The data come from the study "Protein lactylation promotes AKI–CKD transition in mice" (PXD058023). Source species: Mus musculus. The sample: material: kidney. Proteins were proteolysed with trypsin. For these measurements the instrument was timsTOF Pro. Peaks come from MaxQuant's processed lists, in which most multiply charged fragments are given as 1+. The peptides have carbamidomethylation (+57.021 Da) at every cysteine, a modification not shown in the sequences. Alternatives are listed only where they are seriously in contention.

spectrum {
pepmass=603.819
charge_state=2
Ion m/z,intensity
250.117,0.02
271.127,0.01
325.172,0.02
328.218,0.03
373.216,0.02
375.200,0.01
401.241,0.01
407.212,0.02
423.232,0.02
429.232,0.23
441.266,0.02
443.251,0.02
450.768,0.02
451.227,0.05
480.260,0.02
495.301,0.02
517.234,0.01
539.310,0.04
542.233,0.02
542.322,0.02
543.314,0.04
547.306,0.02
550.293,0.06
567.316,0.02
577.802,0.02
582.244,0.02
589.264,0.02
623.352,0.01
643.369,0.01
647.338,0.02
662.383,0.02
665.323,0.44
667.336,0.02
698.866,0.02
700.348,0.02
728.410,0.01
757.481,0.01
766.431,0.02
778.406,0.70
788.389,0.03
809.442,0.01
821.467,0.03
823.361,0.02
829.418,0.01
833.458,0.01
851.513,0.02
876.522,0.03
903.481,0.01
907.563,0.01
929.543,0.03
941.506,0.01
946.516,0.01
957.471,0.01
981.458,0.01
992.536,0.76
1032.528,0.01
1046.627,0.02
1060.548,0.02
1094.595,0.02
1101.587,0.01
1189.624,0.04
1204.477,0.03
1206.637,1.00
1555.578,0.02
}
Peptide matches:
1. DVK[hydroxyisobutyryl]IDVFER, probability 90%
Modifications: hydroxyisobutyrylation on K3
Calculated mass: 1205.6292 Da
Bonds covered: 7 of 8
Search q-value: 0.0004
Source protein: Prenylcysteine oxidase 1 (Pcyox1, Q9CQF9)
Measured neutral mass: 1205.623 Da
Stretches of unproven order: D1-V2
Assigned peaks: y3 (451.227) | y4 (550.293) | y5 (665.323) | y6 (778.406) | y7 (992.536) | b3 (429.232) | b4 (542.322) | b7 (903.481) | b8 (1032.528) | a3 (401.241) | precursor (1206.637) | internal K[hydroxyisobutyryl]ID (443.251)